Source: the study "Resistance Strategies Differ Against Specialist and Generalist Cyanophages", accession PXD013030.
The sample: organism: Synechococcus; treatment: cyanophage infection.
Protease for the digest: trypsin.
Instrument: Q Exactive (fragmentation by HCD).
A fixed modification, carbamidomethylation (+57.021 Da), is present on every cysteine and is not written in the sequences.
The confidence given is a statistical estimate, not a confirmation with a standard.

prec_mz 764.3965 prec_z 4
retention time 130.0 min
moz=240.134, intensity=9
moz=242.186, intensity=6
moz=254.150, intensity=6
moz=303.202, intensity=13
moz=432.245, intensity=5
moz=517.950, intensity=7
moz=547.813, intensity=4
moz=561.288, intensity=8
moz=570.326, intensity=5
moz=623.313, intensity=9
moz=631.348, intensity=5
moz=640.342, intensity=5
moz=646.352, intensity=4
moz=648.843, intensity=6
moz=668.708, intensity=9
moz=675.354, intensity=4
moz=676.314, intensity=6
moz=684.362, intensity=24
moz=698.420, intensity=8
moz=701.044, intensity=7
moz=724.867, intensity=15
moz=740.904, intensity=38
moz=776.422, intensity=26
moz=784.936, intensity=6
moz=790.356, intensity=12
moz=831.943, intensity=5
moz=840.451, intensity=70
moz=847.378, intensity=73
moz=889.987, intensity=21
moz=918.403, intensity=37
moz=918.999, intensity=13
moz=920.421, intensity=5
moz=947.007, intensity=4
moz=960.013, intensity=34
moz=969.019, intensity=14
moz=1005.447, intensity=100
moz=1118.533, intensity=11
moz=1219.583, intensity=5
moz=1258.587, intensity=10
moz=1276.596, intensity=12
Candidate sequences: {"IKEQAKPIADSN[Deamidated]AIAQVGTISAGNDEEVGK": "fairly confident, 95%"}
Mods: deamidation on N12 | Calculated monoisotopic mass: 3053.5517 Da | Mass error: +1.7 ppm | Cleavages seen: 19 of 29 | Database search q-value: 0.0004 | Stretches of unproven order: I1-K2, E3-A5, P7-D10, S11-N12, S21-A22, V28-K30
Identified fragments: 242.186 is b2, 303.202 is y3, 432.245 is y4, 517.950 is b15+++, 547.813 is b10++, 561.288 is y5, 570.326 is b5, 646.352 is b19+++, 648.843 is b12++, 675.354 is b13-H2O++, 676.314 is y6, 684.362 is b13++, 698.420 is b6, 740.904 is b14++, 776.422 is b15++, 790.356 is y7, 831.943 is b16-NH3++, 840.451 is b16++, 847.378 is y8, 889.987 is b17++, 960.013 is b19-H2O++, 969.019 is b19++, 1005.447 is y10, 1118.533 is y11, 1219.583 is y12, 1258.587 is y13-H2O, 1276.596 is y13